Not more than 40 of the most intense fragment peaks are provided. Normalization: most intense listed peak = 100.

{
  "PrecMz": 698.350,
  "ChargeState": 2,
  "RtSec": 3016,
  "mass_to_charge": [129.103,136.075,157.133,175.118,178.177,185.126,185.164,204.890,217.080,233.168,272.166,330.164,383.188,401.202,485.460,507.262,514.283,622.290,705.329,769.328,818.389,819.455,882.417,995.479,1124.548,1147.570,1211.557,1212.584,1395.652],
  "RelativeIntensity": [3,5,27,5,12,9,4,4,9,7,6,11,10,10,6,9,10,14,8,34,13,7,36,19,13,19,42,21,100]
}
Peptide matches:
- AISELIM(ox)DGQFR 99%
Modifications: oxidation on M7
Calculated monoisotopic mass: 1394.6864 Da
Bond coverage: 8 of 11
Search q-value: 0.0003
Source protein: FAD-dependent oxidoreductase domain-containing protein 1 homolog (l(2)37Bb, Q9VJ10)
Residues whose order the peaks leave open: A1-I2, G9-F11
Assignments: y10 (1211.56), y7 (882.42), y6 (769.33), a2 (157.13), y10-CH4SO (1147.57), y8 (995.48), y5 (622.29), y9 (1124.55), internal ISE (330.16), b4 (401.20), b5 (514.28), b4-H2O (383.19), internal SE (217.08), y4 (507.26), b2 (185.13), y6-CH4SO (705.33), y1 (175.12)

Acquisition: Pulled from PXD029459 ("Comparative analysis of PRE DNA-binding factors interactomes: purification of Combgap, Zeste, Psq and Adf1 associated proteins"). Organism: Drosophila melanogaster. The sample: strain: S2 cells; material: nuclear extract; extract: immunoprecipitation eluate. Proteins were subjected to digestion with trypsin. Which instrument? Orbitrap Fusion Lumos.